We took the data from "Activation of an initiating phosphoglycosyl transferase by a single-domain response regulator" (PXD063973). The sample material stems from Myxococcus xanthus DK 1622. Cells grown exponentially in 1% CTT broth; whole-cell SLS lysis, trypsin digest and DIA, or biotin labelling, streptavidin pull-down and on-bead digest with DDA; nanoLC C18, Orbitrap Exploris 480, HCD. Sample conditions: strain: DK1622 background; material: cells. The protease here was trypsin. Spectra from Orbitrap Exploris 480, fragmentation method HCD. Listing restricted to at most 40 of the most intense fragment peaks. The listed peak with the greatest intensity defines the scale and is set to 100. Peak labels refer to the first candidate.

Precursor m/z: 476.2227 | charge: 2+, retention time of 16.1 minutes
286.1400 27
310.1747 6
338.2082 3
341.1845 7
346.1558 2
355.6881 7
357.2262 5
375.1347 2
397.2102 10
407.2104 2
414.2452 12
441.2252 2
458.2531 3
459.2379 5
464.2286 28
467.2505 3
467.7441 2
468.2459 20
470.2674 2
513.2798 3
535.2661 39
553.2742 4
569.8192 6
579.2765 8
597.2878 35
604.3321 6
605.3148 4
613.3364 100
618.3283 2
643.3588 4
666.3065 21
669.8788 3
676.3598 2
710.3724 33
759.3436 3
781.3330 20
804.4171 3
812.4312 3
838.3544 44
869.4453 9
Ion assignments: y3 +MTR (407.2104); y4 +G (464.2286); y5 +A (535.2661); y6 +M (666.3065); y7 +D (781.3330); y8 +G (838.3544); b3 +LGD (286.1400); int(GDMA) (375.1347)
Best hit: LGDMAGMTR - confident
Modifications: none
Theoretical neutral mass: 950.4314 Da
Precursor error: -0.6 ppm
Matched intensity: 37%
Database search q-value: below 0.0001
Species: Myxococcus xanthus
Neutral mass: 950.431 Da
Order not fixed by the main ion series: M7-R9
Probably mixed in: EIIEASYK [z=2] - y2 (310.1747); y3 (397.2102); y4 (468.2459); y5 (597.2878); y6 (710.3724)